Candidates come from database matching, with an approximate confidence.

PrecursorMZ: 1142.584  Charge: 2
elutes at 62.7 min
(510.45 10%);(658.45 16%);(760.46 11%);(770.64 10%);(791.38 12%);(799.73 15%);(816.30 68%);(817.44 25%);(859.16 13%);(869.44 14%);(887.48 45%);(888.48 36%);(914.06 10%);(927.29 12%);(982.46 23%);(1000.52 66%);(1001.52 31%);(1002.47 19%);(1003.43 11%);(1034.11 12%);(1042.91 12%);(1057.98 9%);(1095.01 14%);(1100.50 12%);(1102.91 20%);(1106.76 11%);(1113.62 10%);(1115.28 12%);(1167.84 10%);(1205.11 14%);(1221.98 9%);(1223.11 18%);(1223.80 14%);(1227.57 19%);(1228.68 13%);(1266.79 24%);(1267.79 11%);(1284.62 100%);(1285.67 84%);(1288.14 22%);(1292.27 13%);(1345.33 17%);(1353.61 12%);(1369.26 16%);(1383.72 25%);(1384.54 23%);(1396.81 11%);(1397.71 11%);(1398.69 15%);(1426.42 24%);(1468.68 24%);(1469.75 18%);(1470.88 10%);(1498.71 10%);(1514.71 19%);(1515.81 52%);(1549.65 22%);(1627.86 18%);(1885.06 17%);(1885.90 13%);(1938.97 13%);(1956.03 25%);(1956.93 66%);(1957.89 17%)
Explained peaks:
mz,ion
816.30,y8
887.48,y9 +A
1113.62,y11 +IL
1227.57,y12 +N
1284.62,y13 +G
1383.72,y14 +V
1514.71,y15 +M
1468.68,b16
1885.06,b20
1956.03,b21 +A
869.44,y9-H2O
1938.97,b21-NH3
982.46,b11-H2O or y10-H2O
1000.52,y10 or b11
817.44,y8 iso1
1228.68,y12 iso1
1285.67,y13 iso1
1384.54,y14 iso1
1469.75,b16 iso1
1885.90,b20 iso1
Potential peptides:
  AIAAGADTVMVGNILAGTEEAPGR	99%
Mods: none | Molecular formula: C96H162N28O34S | Matched intensity: 46% | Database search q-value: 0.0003 | Source protein: GMP reductase (GMPR, V5BAV1) | Organism: Trypanosoma cruzi | Residues whose order the peaks leave open: A1-V9, G17-E20, P22-R24

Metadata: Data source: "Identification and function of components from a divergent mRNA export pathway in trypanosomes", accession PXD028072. Sample from Trypanosoma cruzi Dm28c. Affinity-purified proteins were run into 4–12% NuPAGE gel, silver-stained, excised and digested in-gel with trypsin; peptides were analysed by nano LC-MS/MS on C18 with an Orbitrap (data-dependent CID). The sample: strain: Dm28c; treatment: pull-down bait TcSub2. Digest: trypsin. Note that the instrument was LTQ Orbitrap XL ETD. The fragment scans are low resolution (about ±0.5 m/z).